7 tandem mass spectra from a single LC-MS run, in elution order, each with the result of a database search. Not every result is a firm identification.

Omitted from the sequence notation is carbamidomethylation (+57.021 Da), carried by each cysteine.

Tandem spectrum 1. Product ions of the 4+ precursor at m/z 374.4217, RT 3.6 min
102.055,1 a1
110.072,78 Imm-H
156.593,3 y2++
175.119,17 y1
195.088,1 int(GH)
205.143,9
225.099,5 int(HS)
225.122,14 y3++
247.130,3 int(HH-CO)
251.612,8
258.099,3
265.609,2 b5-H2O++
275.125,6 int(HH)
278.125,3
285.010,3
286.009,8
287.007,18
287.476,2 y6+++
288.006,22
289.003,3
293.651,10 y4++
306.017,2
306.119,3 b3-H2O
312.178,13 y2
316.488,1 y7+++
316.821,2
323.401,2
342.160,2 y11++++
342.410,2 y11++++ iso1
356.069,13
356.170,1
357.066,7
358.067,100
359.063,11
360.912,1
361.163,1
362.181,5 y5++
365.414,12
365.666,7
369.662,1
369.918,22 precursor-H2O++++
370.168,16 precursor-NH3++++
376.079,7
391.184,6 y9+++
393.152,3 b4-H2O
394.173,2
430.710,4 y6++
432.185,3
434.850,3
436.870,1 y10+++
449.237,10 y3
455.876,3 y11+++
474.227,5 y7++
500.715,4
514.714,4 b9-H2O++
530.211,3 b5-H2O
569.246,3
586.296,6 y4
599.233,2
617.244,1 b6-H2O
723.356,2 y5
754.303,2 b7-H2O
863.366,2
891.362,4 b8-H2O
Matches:
1. EGHSHSHHHHHR (high)
Calculated mass: 1493.6522 Da; Precursor mass error: +3.7 ppm; Order taken from the database: S4-H5

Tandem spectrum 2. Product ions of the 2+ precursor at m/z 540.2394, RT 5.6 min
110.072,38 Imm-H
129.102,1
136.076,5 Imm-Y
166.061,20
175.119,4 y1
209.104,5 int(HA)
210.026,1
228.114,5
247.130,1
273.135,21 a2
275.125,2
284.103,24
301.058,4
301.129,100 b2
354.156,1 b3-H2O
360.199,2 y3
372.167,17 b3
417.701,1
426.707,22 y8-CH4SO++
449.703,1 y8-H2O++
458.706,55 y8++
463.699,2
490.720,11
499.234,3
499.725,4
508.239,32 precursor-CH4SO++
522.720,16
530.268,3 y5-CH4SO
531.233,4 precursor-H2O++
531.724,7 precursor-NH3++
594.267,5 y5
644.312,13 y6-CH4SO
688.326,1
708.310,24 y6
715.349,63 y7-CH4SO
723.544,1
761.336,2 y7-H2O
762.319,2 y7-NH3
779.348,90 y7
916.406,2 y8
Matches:
1. YHANSM[Oxidation]GQR (high)
Calculated mass: 1078.4614 Da; Precursor mass error: +2.6 ppm; Order taken from the database: S5-M6, G7-Q8

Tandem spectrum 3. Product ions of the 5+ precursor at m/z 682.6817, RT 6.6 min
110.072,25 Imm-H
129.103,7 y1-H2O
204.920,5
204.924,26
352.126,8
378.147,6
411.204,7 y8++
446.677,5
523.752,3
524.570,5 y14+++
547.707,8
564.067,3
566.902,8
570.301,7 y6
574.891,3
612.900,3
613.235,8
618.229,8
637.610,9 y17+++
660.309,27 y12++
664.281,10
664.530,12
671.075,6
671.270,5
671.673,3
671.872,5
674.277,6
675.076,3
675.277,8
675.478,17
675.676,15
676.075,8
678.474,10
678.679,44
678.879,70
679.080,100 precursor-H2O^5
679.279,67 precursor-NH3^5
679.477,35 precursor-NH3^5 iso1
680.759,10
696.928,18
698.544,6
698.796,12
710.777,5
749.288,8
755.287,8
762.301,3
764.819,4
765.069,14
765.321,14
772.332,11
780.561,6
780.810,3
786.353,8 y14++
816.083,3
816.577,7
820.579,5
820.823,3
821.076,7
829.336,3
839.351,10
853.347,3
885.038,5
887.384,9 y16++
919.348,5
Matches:
1. HSDHEHHSEHEHHSDHDHHSHHNHAASGK (low)

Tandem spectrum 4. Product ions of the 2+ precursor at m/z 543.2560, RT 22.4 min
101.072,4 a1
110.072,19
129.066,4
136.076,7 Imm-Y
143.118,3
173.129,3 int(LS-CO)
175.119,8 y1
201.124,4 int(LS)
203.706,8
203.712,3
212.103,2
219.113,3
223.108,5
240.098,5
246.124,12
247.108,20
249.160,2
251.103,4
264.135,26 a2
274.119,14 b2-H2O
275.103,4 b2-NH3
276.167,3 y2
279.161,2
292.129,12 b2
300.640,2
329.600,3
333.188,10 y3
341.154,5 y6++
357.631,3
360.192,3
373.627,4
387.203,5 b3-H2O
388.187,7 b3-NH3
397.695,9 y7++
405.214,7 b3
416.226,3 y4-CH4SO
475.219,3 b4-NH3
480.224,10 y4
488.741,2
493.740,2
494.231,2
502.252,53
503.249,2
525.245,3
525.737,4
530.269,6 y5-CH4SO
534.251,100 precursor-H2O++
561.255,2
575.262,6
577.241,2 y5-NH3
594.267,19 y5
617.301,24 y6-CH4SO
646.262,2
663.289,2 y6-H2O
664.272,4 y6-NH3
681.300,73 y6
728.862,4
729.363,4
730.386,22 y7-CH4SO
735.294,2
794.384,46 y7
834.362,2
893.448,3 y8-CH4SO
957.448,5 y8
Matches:
1. QYLSNM[Oxidation]GTR (high)
Calculated mass: 1084.4971 Da; Precursor mass error: +0.3 ppm; Order taken from the database: none

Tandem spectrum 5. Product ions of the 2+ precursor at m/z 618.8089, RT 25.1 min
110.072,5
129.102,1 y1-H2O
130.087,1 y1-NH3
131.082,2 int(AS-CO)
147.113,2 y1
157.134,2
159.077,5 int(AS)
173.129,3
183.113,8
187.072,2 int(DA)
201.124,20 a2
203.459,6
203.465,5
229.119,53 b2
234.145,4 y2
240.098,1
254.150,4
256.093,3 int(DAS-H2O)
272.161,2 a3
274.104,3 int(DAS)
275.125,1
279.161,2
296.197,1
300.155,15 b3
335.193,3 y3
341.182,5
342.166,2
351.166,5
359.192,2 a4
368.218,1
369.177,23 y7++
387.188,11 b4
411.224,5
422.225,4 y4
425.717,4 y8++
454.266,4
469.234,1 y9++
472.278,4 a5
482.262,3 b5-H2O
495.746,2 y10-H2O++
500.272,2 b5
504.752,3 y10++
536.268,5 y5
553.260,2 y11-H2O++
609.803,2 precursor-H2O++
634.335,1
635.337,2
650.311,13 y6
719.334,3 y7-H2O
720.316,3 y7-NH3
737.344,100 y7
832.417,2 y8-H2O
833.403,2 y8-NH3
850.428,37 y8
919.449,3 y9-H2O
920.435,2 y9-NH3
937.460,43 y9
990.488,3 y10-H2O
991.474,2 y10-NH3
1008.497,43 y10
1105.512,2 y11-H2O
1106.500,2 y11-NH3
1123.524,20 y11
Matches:
1. LDASISNNSTSK (high)
Calculated mass: 1235.5994 Da; Precursor mass error: +3.1 ppm; Order taken from the database: none

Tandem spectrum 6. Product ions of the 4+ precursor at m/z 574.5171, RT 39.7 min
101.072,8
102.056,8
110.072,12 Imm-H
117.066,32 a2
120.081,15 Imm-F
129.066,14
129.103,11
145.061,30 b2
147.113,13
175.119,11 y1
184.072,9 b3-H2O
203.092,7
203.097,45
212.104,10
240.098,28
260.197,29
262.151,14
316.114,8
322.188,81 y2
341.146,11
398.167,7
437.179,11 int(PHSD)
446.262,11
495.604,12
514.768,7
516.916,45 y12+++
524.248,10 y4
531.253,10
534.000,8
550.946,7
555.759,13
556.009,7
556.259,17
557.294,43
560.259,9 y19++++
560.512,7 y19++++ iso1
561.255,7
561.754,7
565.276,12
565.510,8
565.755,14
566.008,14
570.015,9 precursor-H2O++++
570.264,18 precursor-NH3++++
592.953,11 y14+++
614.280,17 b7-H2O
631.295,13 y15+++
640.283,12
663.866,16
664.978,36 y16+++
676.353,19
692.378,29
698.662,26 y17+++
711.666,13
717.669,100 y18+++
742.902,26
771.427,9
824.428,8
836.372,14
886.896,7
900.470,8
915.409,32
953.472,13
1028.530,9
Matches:
1. GSGTTDLDFRDRDTPHSDFR (fairly high)
Calculated mass: 2294.0312 Da; Precursor mass error: +3.5 ppm; Order taken from the database: L7-D8, F9-H16, S17-D18

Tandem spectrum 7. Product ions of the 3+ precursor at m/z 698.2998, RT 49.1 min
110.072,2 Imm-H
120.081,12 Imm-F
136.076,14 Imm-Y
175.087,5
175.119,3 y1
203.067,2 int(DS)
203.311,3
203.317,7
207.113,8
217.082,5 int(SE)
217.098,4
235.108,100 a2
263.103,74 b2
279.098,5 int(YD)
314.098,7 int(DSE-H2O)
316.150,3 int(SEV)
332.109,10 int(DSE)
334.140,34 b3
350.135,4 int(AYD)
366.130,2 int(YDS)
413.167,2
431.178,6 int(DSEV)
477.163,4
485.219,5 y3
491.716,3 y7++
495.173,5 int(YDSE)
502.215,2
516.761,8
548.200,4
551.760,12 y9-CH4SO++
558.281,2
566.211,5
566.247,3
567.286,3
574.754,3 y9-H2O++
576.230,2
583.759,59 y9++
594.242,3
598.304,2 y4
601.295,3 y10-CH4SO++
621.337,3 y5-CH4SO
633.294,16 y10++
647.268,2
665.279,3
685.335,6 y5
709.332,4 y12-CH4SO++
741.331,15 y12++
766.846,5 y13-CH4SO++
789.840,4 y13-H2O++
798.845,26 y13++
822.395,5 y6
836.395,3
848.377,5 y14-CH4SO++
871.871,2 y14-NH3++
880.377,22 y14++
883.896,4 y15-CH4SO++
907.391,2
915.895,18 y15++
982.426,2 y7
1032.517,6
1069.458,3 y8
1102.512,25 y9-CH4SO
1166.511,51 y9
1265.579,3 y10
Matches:
1. DFAYDSEVPSCHSIYM[Oxidation]R (high)
Calculated mass: 2091.8666 Da; Precursor mass error: +5.2 ppm; Order taken from the database: D1-F2, S6-E7, Y15-M16

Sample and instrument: The sample was sourced from Homo sapiens. Sample conditions: strain: U2OS; material: cells; method: Q Exactive HF; fraction: F1. The sample was digested using trypsin. Fragmentation method: HCD.